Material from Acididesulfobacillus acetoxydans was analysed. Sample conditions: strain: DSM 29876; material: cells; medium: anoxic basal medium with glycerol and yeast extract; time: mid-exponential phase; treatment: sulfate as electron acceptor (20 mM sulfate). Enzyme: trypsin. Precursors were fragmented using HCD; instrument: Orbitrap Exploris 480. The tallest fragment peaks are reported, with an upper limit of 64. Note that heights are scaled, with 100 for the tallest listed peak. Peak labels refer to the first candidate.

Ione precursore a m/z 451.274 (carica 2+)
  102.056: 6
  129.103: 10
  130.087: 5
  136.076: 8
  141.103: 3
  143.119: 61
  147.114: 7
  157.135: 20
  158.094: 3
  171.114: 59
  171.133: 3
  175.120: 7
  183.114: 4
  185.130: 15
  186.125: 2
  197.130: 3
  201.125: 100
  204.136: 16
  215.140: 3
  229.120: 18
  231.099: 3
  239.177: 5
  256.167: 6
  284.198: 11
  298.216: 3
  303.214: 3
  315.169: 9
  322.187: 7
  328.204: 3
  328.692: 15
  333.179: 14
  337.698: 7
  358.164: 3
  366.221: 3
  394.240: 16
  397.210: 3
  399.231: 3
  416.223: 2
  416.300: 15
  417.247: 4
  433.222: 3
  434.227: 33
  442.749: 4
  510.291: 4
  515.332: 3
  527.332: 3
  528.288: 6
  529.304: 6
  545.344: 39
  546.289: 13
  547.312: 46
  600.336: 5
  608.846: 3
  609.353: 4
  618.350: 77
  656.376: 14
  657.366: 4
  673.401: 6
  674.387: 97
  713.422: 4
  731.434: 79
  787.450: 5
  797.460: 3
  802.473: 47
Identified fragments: 102.056 -> imm. E; 129.103 -> y1-H2O; 130.087 -> y1-NH3; 143.119 -> a2; 147.114 -> y1; 157.135 -> int AL-CO; 171.114 -> b2; 185.130 -> int AL; 186.125 -> y2-H2O; 197.130 -> int LT-H2O; 204.136 -> y2; 215.140 -> int LT; 231.099 -> int TE; 256.167 -> int ALA; 284.198 -> b3; 298.216 -> int LAL; 315.169 -> y3-H2O; 333.179 -> y3; 366.221 -> y7^2; 434.227 -> y4; 529.304 -> y5-H2O; 547.312 -> y5; 600.336 -> y6-H2O; 618.350 -> y6; 713.422 -> y7-H2O; 731.434 -> y7; 802.473 -> y8
Putative IDs: {"VALALTEGK": "99%"}
PTMs: none
Chemical formula: C40H72N10O13
Monoisotopic mass: 900.5280 Da
Intensity explained: 55%
Cleavages seen: 8 of 8
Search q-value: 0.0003
Residues whose order the peaks leave open: none